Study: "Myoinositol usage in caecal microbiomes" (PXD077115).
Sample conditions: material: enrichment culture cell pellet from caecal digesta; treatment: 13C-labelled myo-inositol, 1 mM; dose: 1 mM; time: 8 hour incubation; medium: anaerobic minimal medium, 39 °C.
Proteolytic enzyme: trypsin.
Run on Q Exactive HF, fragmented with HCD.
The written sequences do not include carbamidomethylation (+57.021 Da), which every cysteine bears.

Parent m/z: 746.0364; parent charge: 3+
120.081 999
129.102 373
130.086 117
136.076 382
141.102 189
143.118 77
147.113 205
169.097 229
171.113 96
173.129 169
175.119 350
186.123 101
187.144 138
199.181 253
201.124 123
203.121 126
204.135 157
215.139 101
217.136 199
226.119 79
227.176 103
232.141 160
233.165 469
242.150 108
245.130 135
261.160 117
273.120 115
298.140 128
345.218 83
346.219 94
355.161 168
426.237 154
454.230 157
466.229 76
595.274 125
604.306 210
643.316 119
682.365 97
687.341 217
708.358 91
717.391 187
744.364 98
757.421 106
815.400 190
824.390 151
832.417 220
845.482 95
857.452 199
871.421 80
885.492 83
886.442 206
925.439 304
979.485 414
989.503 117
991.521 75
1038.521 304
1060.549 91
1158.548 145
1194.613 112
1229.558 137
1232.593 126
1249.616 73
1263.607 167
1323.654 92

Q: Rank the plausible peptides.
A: RGTGGVDTAATGNVFDISNLDR
ID confidence: confident

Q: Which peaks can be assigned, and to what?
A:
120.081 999 F immonium
129.102 373 ?
130.086 117 ?
136.076 382 ?
141.102 189 ?
143.118 77 ?
147.113 205 ?
169.097 229 ?
171.113 96 ?
173.129 169 ?
175.119 350 y1
186.123 101 ?
187.144 138 ?
199.181 253 ?
201.124 123 ?
203.121 126 ?
204.135 157 ?
215.139 101 ?
217.136 199 ?
226.119 79 ?
227.176 103 ?
232.141 160 ?
233.165 469 ?
242.150 108 ?
245.130 135 ?
261.160 117 ?
273.120 115 y2-NH3
298.140 128 ?
345.218 83 ?
346.219 94 ?
355.161 168 ?
426.237 154 ?
454.230 157 ?
466.229 76 ?
595.274 125 ?
604.306 210 y5
643.316 119 b7
682.365 97 ?
687.341 217 ?
708.358 91 ?
717.391 187 y6
744.364 98 b8
757.421 106 ?
815.400 190 b9
824.390 151 ?
832.417 220 y7
845.482 95 ?
857.452 199 ?
871.421 80 ?
885.492 83 ?
886.442 206 b10
925.439 304 ?
979.485 414 y8
989.503 117 ?
991.521 75 ?
1038.521 304 ?
1060.549 91 y9-H2O
1158.548 145 b13
1194.613 112 ?
1229.558 137 ?
1232.593 126 y11-NH3
1249.616 73 y11
1263.607 167 ?
1323.654 92 ?

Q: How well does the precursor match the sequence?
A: Against the calculated m/z of 746.0366, the error is -0.3 ppm.

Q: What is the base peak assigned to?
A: The identity of the m/z 120.081 peak is F immonium: the immonium ion of phenylalanine.

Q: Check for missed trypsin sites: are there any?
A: Total missed: 1 (after R1).

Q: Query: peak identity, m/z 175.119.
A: Peak at m/z 175.119, assigned y1: the last residue (R), charge 1+.